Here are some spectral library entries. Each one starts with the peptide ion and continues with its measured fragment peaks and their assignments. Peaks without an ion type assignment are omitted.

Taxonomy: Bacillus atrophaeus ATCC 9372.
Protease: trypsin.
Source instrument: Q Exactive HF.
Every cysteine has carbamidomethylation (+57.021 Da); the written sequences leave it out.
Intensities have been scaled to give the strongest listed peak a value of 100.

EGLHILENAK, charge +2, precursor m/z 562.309
84.044/5 immonium E-H2O
84.081/50 immonium K-NH3
86.097/58 immonium L/I
87.056/9 immonium N
102.055/8 a1
110.071/75 immonium H
129.102/71 y1-H2O
130.086/31 y1-NH3
147.112/57 y1
169.061/6 b2-H2O
187.071/19 b2
218.150/23 y2
223.154/14 internal LH-CO
251.150/18 internal LH
308.170/6 internal GLH
315.166/8 y3-NH3
332.193/22 y3
364.232/7 internal LHI
409.218/15 a4
412.734/79 y7²⁺
419.204/45 b4-H2O
428.215/6 internal LENA
437.213/31 b4
443.226/5 y4-H2O
461.231/19 y4
469.276/12 y8²⁺
497.786/16 y9²⁺
522.299/11 a5
532.287/22 b5-H2O
550.299/23 b5
553.304/100 p-H2O²⁺
574.320/69 y5
645.370/14 b6-H2O
663.381/11 b6
670.379/7 y6-NH3
687.402/77 y6
774.409/18 b7-H2O
792.419/14 b7
824.464/28 y7
888.450/12 b8-H2O
906.466/12 b8
977.505/9 b9
Confidence in the match: high, 99%

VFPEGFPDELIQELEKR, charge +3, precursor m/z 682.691
175.119/26 y1
199.107/38 internal PE-CO
213.086/6 internal PD
219.149/83 a2
227.102/39 internal PE
247.144/22 b2
284.123/37 internal PEG
303.213/32 y2
342.129/12 internal PDE
392.717/5 y6-H2O²⁺
393.212/9 y6-NH3²⁺
431.191/32 internal FPEG
432.256/14 y3
455.213/14 internal PDEL
458.268/9 y7²⁺
514.805/5 y8²⁺
545.339/20 y4
568.292/6 y14³⁺
579.330/6 y9²⁺
600.643/49 y15³⁺
643.267/14 internal PEGFPD
674.383/34 y5
676.364/6 y11-H2O²⁺
676.857/5 y11-NH3²⁺
685.368/100 y11²⁺
696.350/4 internal PDELIQ
758.905/11 y12²⁺
784.425/8 y6-H2O
785.416/16 y6-NH3
787.413/58 y13²⁺
802.441/78 y6
842.932/10 y14-H2O²⁺
843.429/12 y14-NH3²⁺
851.932/25 y14²⁺
891.448/4 y15-H2O²⁺
900.461/44 y15²⁺
915.524/43 y7
1028.612/16 y8
1157.645/14 y9
1369.729/88 y11
Confidence in the match: high, 99%

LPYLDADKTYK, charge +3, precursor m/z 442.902
129.102/97 y1-H2O
130.086/32 y1-NH3
136.076/100 immonium Y
147.112/68 y1
183.149/54 a2
211.143/21 b2
363.193/17 y6²⁺
405.206/40 y10³⁺
411.222/11 y3
477.251/11 y8²⁺
539.316/14 y4
558.780/21 y9²⁺
607.305/20 y10²⁺
725.383/16 y6
840.406/48 y7
953.489/39 y8
1116.544/14 y9
Confidence in the match: high, 99%